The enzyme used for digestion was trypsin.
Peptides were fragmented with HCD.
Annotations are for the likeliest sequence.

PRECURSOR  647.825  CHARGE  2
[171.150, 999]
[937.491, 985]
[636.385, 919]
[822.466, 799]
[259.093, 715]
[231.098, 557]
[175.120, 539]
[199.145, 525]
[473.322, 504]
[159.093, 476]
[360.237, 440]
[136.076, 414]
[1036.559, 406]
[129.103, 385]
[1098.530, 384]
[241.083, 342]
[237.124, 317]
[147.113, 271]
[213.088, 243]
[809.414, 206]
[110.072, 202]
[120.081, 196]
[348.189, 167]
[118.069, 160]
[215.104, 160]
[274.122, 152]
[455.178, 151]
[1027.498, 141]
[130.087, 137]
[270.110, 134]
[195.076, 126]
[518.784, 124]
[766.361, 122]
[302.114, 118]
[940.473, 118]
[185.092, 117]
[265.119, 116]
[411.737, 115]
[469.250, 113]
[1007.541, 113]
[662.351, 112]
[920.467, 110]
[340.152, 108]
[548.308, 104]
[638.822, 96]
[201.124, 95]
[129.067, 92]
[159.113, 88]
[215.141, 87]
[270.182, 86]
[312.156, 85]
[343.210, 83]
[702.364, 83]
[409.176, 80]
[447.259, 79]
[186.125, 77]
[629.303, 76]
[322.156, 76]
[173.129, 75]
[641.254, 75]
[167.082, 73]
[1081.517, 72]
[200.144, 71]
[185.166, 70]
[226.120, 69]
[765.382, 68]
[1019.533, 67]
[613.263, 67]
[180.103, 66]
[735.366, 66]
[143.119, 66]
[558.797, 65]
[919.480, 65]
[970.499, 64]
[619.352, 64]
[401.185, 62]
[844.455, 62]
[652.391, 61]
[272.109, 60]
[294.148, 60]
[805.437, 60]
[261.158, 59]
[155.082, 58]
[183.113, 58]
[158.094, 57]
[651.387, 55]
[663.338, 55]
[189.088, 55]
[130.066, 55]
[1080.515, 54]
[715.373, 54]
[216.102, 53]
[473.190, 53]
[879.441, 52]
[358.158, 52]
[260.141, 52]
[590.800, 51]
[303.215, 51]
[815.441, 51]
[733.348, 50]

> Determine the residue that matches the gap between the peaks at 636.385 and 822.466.
The peaks are 186.081 apart, matching tryptophan (W) with residue mass 186.079.

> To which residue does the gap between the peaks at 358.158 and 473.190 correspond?
For a gap of 115.032, the match is aspartate (D), with residue mass 115.027.

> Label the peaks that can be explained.
175.120 -> y1, 303.215 -> y2, 360.237 -> y3, 473.322 -> y4, 636.385 -> y5, 822.466 -> y6, 411.737 -> y6^2, 937.491 -> y7, 469.250 -> y7^2, 1036.559 -> y8, 518.784 -> y8^2, 259.093 -> b2, 358.158 -> b3, 473.190 -> b4, 158.094 -> y1-NH3, 343.210 -> y3-NH3, 619.352 -> y5-NH3, 805.437 -> y6-NH3, 919.480 -> y7-H2O, 920.467 -> y7-NH3, 1019.533 -> y8-NH3, 241.083 -> b2-H2O, 340.152 -> b3-H2O, 455.178 -> b4-H2O, 641.254 -> b5-H2O, 231.098 -> a2, 638.822 -> precursor-H2O^2, 186.125 -> internal GK, 215.104 -> internal VD, 274.122 -> internal DW-CO, 302.114 -> internal DW, 401.185 -> internal VDW, 136.076 -> immonium Y, 159.093 -> immonium W

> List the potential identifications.
EEVDWYLGKR
P(correct): 99%

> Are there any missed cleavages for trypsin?
The sequence shows 1: after K9.

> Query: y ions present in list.
y1, y2, y3, y4, y5, y6, y7 and y8.

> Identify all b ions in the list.
b2, b3 and b4.